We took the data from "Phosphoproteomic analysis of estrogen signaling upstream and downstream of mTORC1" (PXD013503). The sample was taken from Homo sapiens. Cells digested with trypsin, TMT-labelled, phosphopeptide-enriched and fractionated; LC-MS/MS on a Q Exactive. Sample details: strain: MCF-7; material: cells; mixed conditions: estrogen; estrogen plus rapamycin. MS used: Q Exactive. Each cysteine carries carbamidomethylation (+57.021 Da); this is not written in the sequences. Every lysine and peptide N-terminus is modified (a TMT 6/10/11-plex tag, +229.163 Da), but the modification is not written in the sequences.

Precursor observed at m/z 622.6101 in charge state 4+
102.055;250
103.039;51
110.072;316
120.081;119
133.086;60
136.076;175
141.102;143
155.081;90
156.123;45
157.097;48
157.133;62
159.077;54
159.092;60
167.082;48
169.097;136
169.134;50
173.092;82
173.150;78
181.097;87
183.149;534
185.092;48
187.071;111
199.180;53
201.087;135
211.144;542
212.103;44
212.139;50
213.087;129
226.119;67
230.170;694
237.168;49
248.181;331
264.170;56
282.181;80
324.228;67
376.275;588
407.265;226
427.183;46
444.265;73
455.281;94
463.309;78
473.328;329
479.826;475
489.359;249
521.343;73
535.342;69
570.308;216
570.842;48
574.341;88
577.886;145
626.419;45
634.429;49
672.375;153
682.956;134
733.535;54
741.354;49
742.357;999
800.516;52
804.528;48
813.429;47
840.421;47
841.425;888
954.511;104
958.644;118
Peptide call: PQDGDVIAPLIT[+79.9663]PQKK [very high, 99%]
PTMs: phosphorylation on T12; Formula: C101[13C]12H191N23[15N]3O33P; Calculated mass: 2486.4118 Da; Precursor mass error: -0.2 ppm; Protein: Deoxynucleoside triphosphate triphosphohydrolase SAMHD1 (SAMHD1, Q9Y3Z3); Position in protein: 581-596; Protein's organism: Homo sapiens; Observed mass: 2486.411 Da
Assigned peaks: 230.170 = cleaved tag, 282.181 = int(IAP), 324.228 = int(PLI), 376.275 = y1, 455.281 = b2, 479.826 = y4++, 521.343 = y5-H3PO4++, 570.308 = b3, 577.886 = y6-H3PO4++, 634.429 = y7-H3PO4++, 682.956 = y8-H3PO4++, 733.535 = y2, 742.357 = b5, 813.429 = a6, 841.425 = b6, 954.511 = b7, 958.644 = y4